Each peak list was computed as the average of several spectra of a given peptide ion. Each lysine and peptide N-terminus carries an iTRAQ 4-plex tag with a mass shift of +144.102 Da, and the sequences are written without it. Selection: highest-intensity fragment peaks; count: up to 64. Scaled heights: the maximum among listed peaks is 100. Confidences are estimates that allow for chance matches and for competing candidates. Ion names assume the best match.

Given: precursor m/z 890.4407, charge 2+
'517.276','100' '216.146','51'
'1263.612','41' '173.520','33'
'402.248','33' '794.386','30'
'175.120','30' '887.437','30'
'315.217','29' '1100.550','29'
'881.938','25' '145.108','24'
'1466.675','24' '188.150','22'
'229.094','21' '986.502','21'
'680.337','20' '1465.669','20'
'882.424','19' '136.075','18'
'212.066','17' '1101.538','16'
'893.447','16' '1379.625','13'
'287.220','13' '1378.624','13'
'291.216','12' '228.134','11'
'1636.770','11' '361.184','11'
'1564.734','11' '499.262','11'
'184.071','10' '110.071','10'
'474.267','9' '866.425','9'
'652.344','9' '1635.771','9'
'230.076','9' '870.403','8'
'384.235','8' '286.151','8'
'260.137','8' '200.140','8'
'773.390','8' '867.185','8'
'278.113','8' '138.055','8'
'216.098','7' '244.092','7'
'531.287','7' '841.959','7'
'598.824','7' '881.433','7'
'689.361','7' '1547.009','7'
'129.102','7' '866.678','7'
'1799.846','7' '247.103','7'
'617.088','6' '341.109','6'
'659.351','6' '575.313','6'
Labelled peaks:
| m/z | ion |
|---|---|
| 175.120 | y1 +R |
| 531.287 | y4 +EVQ |
| 659.351 | y5 +Q |
| 773.390 | y6 +N |
| 887.437 | y7 +N |
| 986.502 | y8 +V |
| 1100.550 | y9 +N |
| 1263.612 | y10 +Y |
| 1465.669 | y12 +SD |
| 1564.734 | y13 +V |
| 216.146 | b1 +A |
| 315.217 | b2 +V |
| 402.248 | b3 +S |
| 517.276 | b4 +D |
| 680.337 | b5 +Y |
| 794.386 | b6 +N |
| 893.447 | b7 +V |
| 1378.624 | b11 |
| 286.151 | y2-NH3 |
| 870.403 | y7-NH3 |
| 384.235 | b3-H2O |
| 499.262 | b4-H2O |
| 188.150 | a1 |
| 287.220 | a2 |
| 652.344 | a5 |
| 881.433 | prec-H2O++ |
| 881.938 | prec-NH3++ |
| 200.140 | int. VQ-CO |
| 228.134 | int. VQ |
| 229.094 | int. NN |
| 278.113 | int. YN |
| 136.075 | Imm-Y |
| 145.108 | intact tag |
| 882.424 | prec-NH3++ iso1 |
| 1101.538 | y9 iso1 |
| 1379.625 | b11 iso1 |
| 1466.675 | y12 iso1 |
Suggested sequence: AVSDYNVNNQEVQR (prob. 0.99)
Modified residues: only the fixed ones
Calculated mass: 1778.8669 Da

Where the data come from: The sample was taken from Plasmodium falciparum. Fragmentation | HCD.